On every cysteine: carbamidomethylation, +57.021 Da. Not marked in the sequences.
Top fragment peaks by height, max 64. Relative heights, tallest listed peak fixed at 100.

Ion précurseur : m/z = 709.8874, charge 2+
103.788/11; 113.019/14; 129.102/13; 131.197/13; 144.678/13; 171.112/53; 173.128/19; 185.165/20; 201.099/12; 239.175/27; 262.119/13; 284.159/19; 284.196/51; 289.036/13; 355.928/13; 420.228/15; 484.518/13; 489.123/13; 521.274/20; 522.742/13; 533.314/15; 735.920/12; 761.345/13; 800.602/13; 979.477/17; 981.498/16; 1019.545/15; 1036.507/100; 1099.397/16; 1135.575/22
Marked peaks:
- y3 +CIK, 420.228
- y4 +T, 521.274
- y10, 979.477
- y11 +G, 1036.507
- y12 +V, 1135.575
- b2 +VA, 171.112
- b3 +I, 284.196
- y1-H2O, 129.102
Top candidate: VAIVGGGSSGLTCIK
Estimated probability: 90%
Mods: only the fixed ones
Molecular formula: C60H107N17O20S
Calculated monoisotopic mass: 1417.7599 Da
Precursor error: +0.2 ppm
Backbone bonds with an ion: 6 of 14
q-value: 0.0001
Source protein: Flavin-containing monooxygenase (LOC115591440, A0A671V279)
Position in protein: 5-19
Measured neutral mass: 1417.760 Da
Order not shown by the fragments: V1-A2, G6-L11, C13-K15

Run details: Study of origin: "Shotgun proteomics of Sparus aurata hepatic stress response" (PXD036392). Species: Sparus aurata. Recorded for this sample: material: liver; trial: net handling; time: 45 days. The proteins were cleaved with trypsin. Note that the instrument was Q Exactive.